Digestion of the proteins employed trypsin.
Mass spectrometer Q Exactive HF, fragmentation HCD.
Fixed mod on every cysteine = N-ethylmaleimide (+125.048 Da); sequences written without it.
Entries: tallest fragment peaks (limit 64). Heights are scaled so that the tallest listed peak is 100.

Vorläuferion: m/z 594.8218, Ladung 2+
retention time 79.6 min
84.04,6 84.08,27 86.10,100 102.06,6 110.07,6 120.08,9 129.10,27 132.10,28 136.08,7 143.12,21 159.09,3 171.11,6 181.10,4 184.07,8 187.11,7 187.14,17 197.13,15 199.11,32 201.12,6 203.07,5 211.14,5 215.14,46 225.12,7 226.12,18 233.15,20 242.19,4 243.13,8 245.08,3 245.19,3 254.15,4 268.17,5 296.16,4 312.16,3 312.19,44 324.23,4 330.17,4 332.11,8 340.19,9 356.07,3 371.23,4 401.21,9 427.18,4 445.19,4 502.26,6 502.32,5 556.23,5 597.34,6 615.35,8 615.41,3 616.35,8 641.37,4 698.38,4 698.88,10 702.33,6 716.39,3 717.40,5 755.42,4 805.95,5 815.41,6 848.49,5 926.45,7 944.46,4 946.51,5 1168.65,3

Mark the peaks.
* 84.04 = E-H2O immonium
* 84.08 = K-NH3 immonium
* 86.10 = L/I immonium
* 102.06 = a(1)
* 132.10 = y(1)
* 215.14 = a(2)
* 225.12 = b(2)-H2O
* 243.13 = b(2)
* 245.19 = y(2)
* 312.16 = b(3)-H2O
* 330.17 = b(3)
* 332.11 = internal SDE
* 371.23 = internal ELK
* 427.18 = b(4)-H2O
* 445.19 = b(4)
* 502.32 = y(4)
* 556.23 = b(5)-H2O
* 615.41 = y(5)
* 815.41 = b(7)
* 926.45 = b(8)-H2O
* 944.46 = b(8)
* 946.51 = y(8)

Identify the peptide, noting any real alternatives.
ELSDELKELL - 99%

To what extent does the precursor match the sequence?
By calculation the m/z is 594.8215, which means an error of +0.4 ppm.

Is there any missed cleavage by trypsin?
Count: 1. Location: after K7.